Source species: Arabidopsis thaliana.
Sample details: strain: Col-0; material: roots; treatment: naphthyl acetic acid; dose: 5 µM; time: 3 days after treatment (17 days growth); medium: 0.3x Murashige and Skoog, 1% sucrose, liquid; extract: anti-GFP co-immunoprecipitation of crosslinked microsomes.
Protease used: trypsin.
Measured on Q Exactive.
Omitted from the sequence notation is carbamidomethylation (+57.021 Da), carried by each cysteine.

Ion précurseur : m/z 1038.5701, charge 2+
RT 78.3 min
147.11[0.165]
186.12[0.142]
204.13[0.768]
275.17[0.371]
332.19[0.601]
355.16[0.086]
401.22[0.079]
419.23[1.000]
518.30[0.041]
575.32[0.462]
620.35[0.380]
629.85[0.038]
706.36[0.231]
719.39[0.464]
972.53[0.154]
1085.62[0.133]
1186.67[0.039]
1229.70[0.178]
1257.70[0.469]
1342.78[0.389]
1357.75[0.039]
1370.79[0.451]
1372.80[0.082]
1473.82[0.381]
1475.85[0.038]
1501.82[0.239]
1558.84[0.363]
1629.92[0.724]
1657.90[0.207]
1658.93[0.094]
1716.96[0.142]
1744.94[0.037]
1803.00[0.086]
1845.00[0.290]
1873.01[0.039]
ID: GVTSAFRPGVLTALMGVSGAGK
Confidence: 0.99
Modifications: none | Molecular formula: C91H154N26O27S | Calculated mass: 2075.1197 Da | Matched intensity: 94% | Bond coverage: 13 of 21 | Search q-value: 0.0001 | Residues the ladder does not order: G1-R7, P8-V10
Interpreted peaks: {"y5": 419.23, "y2": 204.13, "a17": 1629.92, "y4": 332.19, "b13": 1257.70, "b7": 719.39, "y7": 575.32, "b14": 1370.79, "a14": 1342.78, "a15": 1473.82, "b13-H2O²⁺": 620.35, "y3": 275.17, "b16": 1558.84, "a20": 1845.00, "b15": 1501.82, "y8": 706.36, "b17": 1657.90, "a13": 1229.70, "y1": 147.11, "b10": 972.53, "y2-H2O": 186.12, "b11": 1085.62, "y5-H2O": 401.22, "y6": 518.30, "y15": 1357.75, "b20": 1873.01, "b12": 1186.67, "b18": 1744.94}